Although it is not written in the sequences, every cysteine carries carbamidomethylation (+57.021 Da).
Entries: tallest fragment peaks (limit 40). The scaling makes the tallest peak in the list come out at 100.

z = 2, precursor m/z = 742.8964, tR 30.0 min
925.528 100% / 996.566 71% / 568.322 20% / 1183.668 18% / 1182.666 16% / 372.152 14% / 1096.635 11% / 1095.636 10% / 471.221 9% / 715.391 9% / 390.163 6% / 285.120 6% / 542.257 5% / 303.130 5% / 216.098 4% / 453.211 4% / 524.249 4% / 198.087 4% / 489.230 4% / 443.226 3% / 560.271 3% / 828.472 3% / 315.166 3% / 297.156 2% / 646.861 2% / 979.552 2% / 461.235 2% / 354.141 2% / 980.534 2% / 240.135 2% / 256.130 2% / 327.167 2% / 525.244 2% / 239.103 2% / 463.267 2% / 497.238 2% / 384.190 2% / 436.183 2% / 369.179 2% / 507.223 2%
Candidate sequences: {"SSQSVAPLFPRPAAG": 0.99}
Modified residues: none
Calculated mass: 1483.7783 Da
Explained intensity: 90%
Bond coverage: 8 of 14
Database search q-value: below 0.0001
Protein match: Leucine-binding protein domain-containing protein (FEAC_09740, A0A0D8FYA6)
Protein's organism: Ferrimicrobium acidiphilum
Residues whose order the peaks leave open: S1-Q3, P10-R11, P12-G15
Marked peaks:
int SQ-H2O: 198.087
int SQ: 216.098
int PAA: 240.135
b3-H2O: 285.120
y4-H2O: 297.156
b3: 303.130
y4: 315.166
b4-H2O: 372.152
b4: 390.163
a5: 461.235
y9 2+: 463.267
b5-H2O: 471.221
b5: 489.230
b6-H2O: 542.257
b6: 560.271
y6: 568.322
y13-H2O 2+: 646.861
y7: 715.391
y8: 828.472
y9: 925.528
y10: 996.566
y11: 1095.636
y11 isotope: 1096.635
y12: 1182.666
y12 isotope: 1183.668

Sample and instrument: Sample organism: Ferrimicrobium acidiphilum DSM 19497. The sample: strain: DSM 19497; material: cells. Protease for the digest: trypsin. Instrument: Orbitrap Fusion (fragmentation by HCD).